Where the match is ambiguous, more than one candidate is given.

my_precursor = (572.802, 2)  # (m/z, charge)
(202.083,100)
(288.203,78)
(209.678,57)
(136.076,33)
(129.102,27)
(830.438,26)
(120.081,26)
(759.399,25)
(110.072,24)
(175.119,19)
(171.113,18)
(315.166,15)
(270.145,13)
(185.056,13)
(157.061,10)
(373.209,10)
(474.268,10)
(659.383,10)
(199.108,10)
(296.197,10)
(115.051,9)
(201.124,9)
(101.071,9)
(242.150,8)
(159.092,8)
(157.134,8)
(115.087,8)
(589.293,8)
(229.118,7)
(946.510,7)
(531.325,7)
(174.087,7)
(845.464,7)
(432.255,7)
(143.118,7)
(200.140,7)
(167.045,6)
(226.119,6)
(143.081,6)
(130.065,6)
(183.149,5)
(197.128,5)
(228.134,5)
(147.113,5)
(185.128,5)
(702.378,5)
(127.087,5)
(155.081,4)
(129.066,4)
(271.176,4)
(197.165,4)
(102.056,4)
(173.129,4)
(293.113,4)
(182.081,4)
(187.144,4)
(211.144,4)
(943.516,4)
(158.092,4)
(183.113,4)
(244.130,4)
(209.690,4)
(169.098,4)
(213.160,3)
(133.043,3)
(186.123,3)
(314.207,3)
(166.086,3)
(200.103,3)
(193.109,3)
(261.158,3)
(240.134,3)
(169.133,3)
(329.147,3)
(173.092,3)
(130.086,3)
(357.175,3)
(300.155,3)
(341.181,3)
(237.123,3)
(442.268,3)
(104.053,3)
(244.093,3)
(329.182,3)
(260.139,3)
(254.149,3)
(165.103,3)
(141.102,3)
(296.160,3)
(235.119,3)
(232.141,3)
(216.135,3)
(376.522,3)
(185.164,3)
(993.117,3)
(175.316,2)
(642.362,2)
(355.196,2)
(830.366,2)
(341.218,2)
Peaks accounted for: 202.08 -> b2, 288.20 -> y2, 830.44 -> y8, 759.40 -> y7, 175.12 -> y1, 315.17 -> b3, 185.06 -> b2-NH3, 474.27 -> y4, 242.15 -> int. IAG, 589.29 -> y5, 174.09 -> a2, 702.38 -> y6, 271.18 -> y2-NH3, 943.52 -> y9, 158.09 -> y1-NH3, 357.18 -> int. AGLD, 300.16 -> int. LDA
Rank 1: SNIAGLDADIR (secure, 99%)
Mods: none
Matched intensity: 38%
Cleavages seen: 8 of 10
Order taken from the database: S1-N2, A8-D9

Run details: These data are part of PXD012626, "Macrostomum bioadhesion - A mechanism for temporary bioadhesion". Origin (species): Macrostomum lignano. Footprint, tail tissue or PNA pull-down proteins reduced (DTT), alkylated (iodoacetamide), digested with trypsin, chymotrypsin, V8, LysC or LysN, ZipTip C18 cleanup; nano-HPLC C18 column coupled to Q Exactive. Sample conditions: strain: DV1. Proteolysis was carried out with trypsin. Recorded with HCD fragmentation (instrument: Q Exactive).